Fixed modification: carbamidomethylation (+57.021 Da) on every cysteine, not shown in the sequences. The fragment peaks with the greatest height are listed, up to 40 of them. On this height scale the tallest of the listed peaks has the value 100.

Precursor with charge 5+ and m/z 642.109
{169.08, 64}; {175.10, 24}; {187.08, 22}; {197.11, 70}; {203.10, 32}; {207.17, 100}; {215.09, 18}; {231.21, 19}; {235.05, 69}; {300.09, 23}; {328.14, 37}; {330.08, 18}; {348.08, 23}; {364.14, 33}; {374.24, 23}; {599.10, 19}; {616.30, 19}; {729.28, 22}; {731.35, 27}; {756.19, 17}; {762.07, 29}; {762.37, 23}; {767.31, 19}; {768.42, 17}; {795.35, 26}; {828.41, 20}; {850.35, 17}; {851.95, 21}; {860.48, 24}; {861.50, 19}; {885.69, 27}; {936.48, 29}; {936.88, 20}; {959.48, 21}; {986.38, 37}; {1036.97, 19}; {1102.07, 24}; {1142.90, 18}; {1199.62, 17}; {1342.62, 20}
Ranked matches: {"SFISMEVPVM[Oxidation]VVNGKDDMHDVEDELAKR": 0.50, "SFISM[Oxidation]EVPVMVVNGKDDMHDVEDELAKR": 0.40}
These differ only in where the modification sits.
Protein: Gamma-adducin (ADD3, Q9UEY8); Residues: 618-645; Taxon: Homo sapiens
Matched peaks, assuming the first: {"a2": 207.17, "b2": 235.05, "y17^2": 986.38, "y16^2": 936.48, "y6": 731.35, "y7": 860.48, "y1": 175.10, "y3": 374.24, "b3": 348.08, "y12^2": 729.28, "y8": 959.48, "y11": 1342.62, "y5": 616.30, "b3-H2O": 330.08}

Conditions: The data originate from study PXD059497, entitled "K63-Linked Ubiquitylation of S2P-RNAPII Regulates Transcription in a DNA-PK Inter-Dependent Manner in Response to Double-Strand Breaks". In terms of species, the sample is from Homo sapiens. Proteolysis was carried out with trypsin. Instrument: Orbitrap Fusion Lumos; fragmentation: HCD. Fragment tolerance: 0.5 m/z.